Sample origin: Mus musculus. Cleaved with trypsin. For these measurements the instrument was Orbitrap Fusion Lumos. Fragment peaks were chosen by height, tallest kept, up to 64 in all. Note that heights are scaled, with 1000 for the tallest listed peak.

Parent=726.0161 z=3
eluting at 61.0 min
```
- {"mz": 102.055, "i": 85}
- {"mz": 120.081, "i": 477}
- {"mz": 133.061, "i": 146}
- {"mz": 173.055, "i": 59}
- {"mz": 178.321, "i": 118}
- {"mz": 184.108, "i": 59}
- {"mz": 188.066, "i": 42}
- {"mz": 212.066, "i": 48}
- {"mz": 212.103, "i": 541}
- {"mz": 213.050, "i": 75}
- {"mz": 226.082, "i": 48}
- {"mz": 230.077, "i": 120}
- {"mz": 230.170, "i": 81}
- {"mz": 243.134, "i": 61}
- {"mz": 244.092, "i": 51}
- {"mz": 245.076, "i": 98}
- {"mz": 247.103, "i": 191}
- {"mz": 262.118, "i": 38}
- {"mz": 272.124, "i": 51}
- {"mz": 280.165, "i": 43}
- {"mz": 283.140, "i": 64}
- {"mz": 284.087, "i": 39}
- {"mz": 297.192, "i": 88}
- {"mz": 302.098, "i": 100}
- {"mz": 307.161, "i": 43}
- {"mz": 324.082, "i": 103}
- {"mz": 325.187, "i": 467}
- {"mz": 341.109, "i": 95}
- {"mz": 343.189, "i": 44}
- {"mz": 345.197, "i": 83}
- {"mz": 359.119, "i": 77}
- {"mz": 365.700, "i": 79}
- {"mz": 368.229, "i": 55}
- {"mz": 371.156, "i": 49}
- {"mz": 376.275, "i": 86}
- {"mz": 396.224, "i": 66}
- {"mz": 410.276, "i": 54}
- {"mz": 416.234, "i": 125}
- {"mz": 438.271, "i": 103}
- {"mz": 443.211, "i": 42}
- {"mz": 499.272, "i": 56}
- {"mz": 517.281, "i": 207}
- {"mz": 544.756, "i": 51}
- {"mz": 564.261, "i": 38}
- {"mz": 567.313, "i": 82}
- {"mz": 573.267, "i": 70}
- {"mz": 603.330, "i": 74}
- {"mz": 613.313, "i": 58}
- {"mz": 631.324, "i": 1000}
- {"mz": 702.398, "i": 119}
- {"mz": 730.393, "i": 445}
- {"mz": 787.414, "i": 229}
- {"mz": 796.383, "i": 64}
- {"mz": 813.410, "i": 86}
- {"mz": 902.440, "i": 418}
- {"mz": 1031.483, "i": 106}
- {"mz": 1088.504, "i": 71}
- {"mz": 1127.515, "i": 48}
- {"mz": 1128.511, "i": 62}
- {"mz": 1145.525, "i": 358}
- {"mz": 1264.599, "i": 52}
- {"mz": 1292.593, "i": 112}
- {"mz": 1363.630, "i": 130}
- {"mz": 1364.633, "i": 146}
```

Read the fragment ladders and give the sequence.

Neutral precursor mass: 2175.026 Da, from m/z 726.0161 at charge 3+.

y series | from C-terminus | start H2O + H+ (19.018):
y1 133.061: +114.043 = N
y2 247.103: +114.042 = N
y(n) 813.410: +566.307 = a stretch that the mass alone does not identify
The whole peptide (MH+) lies 1362.62 above the last y ion, matching a stretch that the mass alone does not identify

b series from the N-terminal end, starting value H+ (1.007):
b1 345.197: +344.190 = D with the terminal +229.16
b2 416.234: +71.037 = A
b3 517.281: +101.047 = T
b4 631.324: +114.043 = N
b5 730.393: +99.069 = V
b6 787.414: +57.021 = G
b7 902.440: +115.026 = D
b8 1031.483: +129.043 = E
b9 1088.504: +57.021 = G
b10 1145.525: +57.021 = G
b11 1292.593: +147.068 = F
b12 1363.630: +71.037 = A

These steps get as far as [TMT6plex]-DATNVGDEGGFA(566.307 Da)NN, leaving the gaps open.

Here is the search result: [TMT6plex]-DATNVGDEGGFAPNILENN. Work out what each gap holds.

566.307: PNILE, 566.306 by calculation
Calculated mass 2175.028 Da; observed 2175.026 Da.

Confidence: very strong
Fragment annotation: 102.055 imm E; 120.081 imm F; 133.061 y1; 173.055 int(GD); 184.108 int(PN-CO); 212.103 int(PN); 226.082 int(EN-H2O); 230.077 y2-NH3; 230.170 tag ion; 243.134 int(LE); 244.092 int(EN); 245.076 int(DE); 247.103 y2; 262.118 int(GGF); 272.124 int(VGD); 283.140 int(APN); 284.087 int(GDE-H2O); 302.098 int(GDE); 325.187 int(PNI); 345.197 b1; 359.119 y3-NH3; 396.224 int(APNI); 416.234 b2; 438.271 int(PNIL); 499.272 b3-H2O; 517.281 b3; 567.313 int(PNILE); 603.330 a4; 613.313 b4-H2O; 631.324 b4; 702.398 a5; 730.393 b5; 787.414 b6; 796.383 y7-NH3; 813.410 y7; 902.440 b7; 1031.483 b8; 1088.504 b9; 1127.515 b10-H2O; 1128.511 b10-H2O 13C; 1145.525 b10; 1264.599 a11; 1292.593 b11; 1363.630 b12; 1364.633 b12 13C